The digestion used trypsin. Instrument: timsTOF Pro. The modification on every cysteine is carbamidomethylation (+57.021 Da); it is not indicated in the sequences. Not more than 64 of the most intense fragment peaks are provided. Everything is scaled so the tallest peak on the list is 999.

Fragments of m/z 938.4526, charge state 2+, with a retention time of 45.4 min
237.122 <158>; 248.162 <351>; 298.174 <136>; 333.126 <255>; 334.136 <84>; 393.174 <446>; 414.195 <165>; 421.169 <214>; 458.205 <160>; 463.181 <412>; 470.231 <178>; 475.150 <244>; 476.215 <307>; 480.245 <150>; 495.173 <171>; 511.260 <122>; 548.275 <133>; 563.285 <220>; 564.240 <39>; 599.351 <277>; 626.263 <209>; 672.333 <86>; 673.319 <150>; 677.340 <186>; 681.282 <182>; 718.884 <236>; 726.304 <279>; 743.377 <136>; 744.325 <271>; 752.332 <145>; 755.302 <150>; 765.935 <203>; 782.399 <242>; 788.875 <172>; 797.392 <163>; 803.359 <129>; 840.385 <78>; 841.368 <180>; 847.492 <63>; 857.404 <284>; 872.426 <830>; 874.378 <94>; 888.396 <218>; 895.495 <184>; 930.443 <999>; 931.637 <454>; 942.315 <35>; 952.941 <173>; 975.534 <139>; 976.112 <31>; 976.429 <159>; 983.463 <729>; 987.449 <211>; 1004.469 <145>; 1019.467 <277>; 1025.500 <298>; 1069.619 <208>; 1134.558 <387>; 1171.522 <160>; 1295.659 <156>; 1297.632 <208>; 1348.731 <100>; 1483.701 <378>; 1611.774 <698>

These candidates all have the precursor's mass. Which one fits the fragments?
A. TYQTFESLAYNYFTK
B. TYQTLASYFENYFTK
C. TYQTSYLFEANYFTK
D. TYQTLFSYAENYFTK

Which one? C, TYQTSYLFEANYFTK.

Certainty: confident, 99%
Assigned peaks:
m/z 237.122: a2
m/z 248.162: y2
m/z 393.174: b3
m/z 476.215: b4-H2O
m/z 564.240: b5-NH3
m/z 672.333: y5
m/z 726.304: b6-H2O
m/z 743.377: y6
m/z 744.325: b6
m/z 797.392: y13-H2O²⁺
m/z 840.385: b7-NH3
m/z 857.404: b7
m/z 872.426: y7
m/z 987.449: b8-NH3
m/z 1004.469: b8
m/z 1019.467: y8
m/z 1483.701: y12
m/z 1611.774: y13